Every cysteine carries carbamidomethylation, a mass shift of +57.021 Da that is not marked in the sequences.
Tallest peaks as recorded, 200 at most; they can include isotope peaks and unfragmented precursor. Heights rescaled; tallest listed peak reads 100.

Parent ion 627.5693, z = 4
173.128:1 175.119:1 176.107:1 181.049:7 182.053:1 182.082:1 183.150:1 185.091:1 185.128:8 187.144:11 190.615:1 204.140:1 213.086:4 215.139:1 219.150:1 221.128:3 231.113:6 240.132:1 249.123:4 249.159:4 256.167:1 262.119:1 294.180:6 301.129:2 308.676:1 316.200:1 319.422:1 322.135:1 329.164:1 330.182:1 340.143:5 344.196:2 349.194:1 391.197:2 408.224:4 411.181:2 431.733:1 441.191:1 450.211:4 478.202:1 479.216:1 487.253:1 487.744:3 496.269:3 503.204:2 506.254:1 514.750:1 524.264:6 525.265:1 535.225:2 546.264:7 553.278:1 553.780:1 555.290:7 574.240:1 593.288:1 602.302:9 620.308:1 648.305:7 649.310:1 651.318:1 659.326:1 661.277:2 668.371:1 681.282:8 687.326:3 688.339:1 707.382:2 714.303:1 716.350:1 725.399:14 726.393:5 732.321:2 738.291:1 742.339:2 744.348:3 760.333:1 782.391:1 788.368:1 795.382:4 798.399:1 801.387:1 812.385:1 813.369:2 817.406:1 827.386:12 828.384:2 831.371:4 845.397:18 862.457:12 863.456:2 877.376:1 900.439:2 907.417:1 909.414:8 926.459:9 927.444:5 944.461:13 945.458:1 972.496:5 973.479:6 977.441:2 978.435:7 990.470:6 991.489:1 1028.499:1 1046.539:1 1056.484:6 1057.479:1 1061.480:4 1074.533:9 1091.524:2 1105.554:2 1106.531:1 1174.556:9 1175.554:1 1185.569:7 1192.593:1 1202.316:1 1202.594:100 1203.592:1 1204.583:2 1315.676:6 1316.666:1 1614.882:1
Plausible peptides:
1) LAAMHYGTVFTIPDQHGIFNFK (confidence 99%)
Modifications: none
Molecular formula: C118H171N29O30S
Monoisotopic mass: 2506.2467 Da
Precursor mass error: +0.5 ppm
Intensity explained: 67%
Backbone bonds with an ion: 17 of 21
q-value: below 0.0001
From protein: Dolichyl-diphosphooligosaccharide--protein glycosyltransferase subunit WBP1 (SMACR_01348, A0A8S8ZQY6)
Residues: 368-389
Organism: Sordaria macrospora
Order taken from the database: L1-A2, M4-H5, D14-Q15, F21-K22
Peak assignments: 185.091 (int PD-CO); 185.128 (b2); 187.144 (int TI-CO); 213.086 (int PD); 215.139 (int TI); 221.128 (int FT-CO); 231.113 (int FT-H2O); 249.123 (int FT); 256.167 (b3); 262.119 (int FN); 294.180 (y2); 301.129 (int HY); 340.143 (int AMH); 391.197 (y3-NH3); 408.224 (y3); 411.181 (int AAMH); 431.733 (y7++); 478.202 (int PDQH); 487.253 (y8-NH3++); 496.269 (a5); 503.204 (int AMHY); 506.254 (b5-H2O); 524.264 (b5); 525.265 (b5 13C); 535.225 (int PDQHG); 546.264 (b10++); 553.278 (y9++); 555.290 (y4); 593.288 (y10-NH3++); 648.305 (int PDQHGI); 649.310 (int PDQHGI 13C); 668.371 (y5); 687.326 (b6); 716.350 (a7); 725.399 (y6); 744.348 (b7); 782.391 (y13++); 817.406 (a8); 827.386 (b8-H2O); 828.384 (b8-H2O 13C); 845.397 (b8); 862.457 (y7); 863.456 (y7 13C); 926.459 (b9-H2O); 944.461 (b9); 945.458 (b9 13C); 973.479 (y8-NH3); 1091.524 (b10); 1105.554 (y9); 1174.556 (b11-H2O); 1175.554 (b11-H2O 13C); 1185.569 (y10-NH3); 1192.593 (b11); 1202.594 (y10); 1203.592 (y10 13C); 1315.676 (y11)

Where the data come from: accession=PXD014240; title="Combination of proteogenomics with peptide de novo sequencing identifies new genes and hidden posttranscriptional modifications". The sample is from Sordaria macrospora. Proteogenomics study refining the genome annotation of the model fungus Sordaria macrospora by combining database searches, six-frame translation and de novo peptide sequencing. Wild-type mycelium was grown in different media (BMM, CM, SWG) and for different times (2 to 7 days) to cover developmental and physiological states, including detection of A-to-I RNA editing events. The sample: strain: R19027 (wild type); genotype: wild type; genome: PRJNA391581; material: mycelium; time: 7 days; medium: BMM liquid medium; method: trypsin digestion, pH 8. Digestion: trypsin.